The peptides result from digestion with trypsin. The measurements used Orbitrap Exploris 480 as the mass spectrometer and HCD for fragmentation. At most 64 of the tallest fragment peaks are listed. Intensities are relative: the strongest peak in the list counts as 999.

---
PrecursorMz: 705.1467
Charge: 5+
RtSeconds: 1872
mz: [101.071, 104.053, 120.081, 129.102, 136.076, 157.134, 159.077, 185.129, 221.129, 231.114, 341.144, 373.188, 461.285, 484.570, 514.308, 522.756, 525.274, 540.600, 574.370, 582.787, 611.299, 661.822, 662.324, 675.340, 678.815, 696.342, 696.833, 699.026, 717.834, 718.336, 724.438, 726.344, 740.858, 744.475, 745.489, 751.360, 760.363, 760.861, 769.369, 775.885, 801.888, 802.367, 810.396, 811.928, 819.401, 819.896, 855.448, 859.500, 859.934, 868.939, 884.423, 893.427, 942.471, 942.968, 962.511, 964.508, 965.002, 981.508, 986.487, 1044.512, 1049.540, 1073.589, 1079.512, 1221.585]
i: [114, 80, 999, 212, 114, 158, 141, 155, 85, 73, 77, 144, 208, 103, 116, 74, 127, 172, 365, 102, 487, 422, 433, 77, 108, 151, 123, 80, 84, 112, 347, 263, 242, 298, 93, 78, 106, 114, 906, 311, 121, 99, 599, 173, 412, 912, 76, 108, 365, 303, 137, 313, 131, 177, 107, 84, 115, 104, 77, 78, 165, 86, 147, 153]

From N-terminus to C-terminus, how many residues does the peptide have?
Residue count: 34.

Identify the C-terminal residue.
K = lysine.

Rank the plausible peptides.
IAEAEHEKGNPFQVSVFTGASTGDSCDGILSRAK
Estimated probability: 0.99

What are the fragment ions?
101.071 -> Q immonium; 120.081 -> F immonium; 129.102 -> y1-H2O+; 157.134 -> a2+; 159.077 -> int. TG; 185.129 -> b2+; 373.188 -> int. PFQ; 461.285 -> y4+; 484.570 -> b13+++; 525.274 -> y10++; 574.370 -> y5+; 582.787 -> y11++; 611.299 -> y12++; 661.822 -> y13++; 662.324 -> b12++; 696.342 -> y14-H2O++; 696.833 -> y14-NH3++; 717.834 -> b13-NH3++; 718.336 -> b13-NH3++ 13C; 726.344 -> b13++; 740.858 -> y15++; 744.475 -> y7+; 760.363 -> y16-H2O++; 760.861 -> y16-NH3++; 769.369 -> y16++; 775.885 -> b14++; 810.396 -> b15-H2O++; 819.401 -> b15++; 819.896 -> y17++; 859.500 -> y8+; 859.934 -> b16-H2O++; 868.939 -> b16++; 884.423 -> y18-H2O++; 893.427 -> y18++; 942.471 -> b17++; 942.968 -> y19++; 962.511 -> y9+; 986.487 -> y20++; 1049.540 -> y10+; 1079.512 -> b10+; 1221.585 -> y12+

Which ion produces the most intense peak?
Identity of m/z 120.081: F immonium - the immonium ion of phenylalanine.

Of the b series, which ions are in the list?
b2, b10, b12, b13, b14, b15, b16 and b17.

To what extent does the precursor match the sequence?
The computed m/z is 705.1451; the error is therefore +2.2 ppm.

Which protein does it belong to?
Succinate CoA transferase (Amuc_0206, B2UMA1), residues 42 to 75.